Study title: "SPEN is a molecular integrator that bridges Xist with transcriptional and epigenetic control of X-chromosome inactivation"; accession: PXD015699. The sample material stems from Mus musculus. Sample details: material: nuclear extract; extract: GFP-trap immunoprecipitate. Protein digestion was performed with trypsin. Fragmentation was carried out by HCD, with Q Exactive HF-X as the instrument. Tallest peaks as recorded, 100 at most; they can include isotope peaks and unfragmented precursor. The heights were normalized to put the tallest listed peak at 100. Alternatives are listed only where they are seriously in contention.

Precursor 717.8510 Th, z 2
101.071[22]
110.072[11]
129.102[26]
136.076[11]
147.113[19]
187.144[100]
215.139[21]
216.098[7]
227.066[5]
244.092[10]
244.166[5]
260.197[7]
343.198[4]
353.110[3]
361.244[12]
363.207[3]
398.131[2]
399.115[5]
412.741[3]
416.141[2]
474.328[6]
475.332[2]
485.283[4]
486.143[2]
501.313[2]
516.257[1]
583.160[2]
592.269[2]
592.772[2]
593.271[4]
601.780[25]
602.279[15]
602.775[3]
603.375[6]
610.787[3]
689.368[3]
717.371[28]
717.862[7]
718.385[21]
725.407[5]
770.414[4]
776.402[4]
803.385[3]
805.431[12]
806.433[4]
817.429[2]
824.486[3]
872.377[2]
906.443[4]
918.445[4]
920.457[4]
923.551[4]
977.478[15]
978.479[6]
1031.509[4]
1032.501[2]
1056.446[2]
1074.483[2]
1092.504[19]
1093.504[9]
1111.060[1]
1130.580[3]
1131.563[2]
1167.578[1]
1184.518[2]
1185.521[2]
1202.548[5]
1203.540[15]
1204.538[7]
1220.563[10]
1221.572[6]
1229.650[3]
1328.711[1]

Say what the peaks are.
147.113 y1
260.197 y2
361.244 y3
474.328 y4
603.375 y5
805.431 y7
920.457 y8
977.478 y9
1092.504 y10
1220.563 y11
610.787 y11++
215.139 b2
343.198 b3
129.102 y1-H2O
1202.548 y11-H2O
1203.540 y11-NH3
601.780 y11-H2O++
1056.446 b10-H2O
187.144 a2
216.098 internal QD-CO
244.092 internal QD
416.141 internal QDGD
101.071 immonium Q
475.332 y4 iso1
602.279 y11-H2O++ iso1
806.433 y7 iso1
978.479 y9 iso1
1093.504 y10 iso1
1204.538 y11-NH3 iso1
1221.572 y11 iso1

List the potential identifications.
TIQDGDSDELTIK (confidence 0.99)

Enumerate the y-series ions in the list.
y1, y2, y3, y4, y5, y7, y8, y9, y10 and y11.

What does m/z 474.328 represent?
The signal at m/z 474.328 is annotated y4: the last 4 residues (LTIK), charge 1+.

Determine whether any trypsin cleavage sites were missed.
None.

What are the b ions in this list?
b2 and b3.